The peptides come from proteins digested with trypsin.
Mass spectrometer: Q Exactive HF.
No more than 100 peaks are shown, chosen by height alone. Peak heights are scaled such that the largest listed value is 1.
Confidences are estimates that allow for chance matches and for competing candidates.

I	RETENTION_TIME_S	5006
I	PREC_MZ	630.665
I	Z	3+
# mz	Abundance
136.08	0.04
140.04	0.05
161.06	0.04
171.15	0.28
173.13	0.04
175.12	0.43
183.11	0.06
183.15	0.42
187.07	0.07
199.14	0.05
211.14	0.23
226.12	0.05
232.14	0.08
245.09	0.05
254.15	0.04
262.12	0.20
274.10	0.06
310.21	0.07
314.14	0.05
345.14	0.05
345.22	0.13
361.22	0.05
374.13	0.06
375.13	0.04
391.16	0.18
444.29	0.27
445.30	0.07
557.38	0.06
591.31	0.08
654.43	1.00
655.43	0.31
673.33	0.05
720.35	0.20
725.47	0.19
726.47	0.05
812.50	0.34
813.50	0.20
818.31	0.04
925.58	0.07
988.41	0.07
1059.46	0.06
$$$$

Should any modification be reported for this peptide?
No, none to report.

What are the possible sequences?
- FNEMVASGELSAPIVIGR - 0.99

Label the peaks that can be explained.
y1 175.12
int(PI-28) 183.15
int(GE) 187.07
int(PI) 211.14
y2 232.14
b2-17 245.09
b2 262.12
int(SGE) 274.10
int(PIV) 310.21
int(ASGE) 345.14
y3 345.22
b3-17 374.13
int(NEM) 375.13
b3 391.16
y4 444.29
y4 iso1 445.30
y5 557.38
y6 654.43
y6 iso1 655.43
y7 725.47
y7 iso1 726.47
y8 812.50
y8 iso1 813.50
y9 925.58

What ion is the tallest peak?
m/z 654.43 is assigned as y6, that is, the last 6 residues (PIVIGR), charge 1+.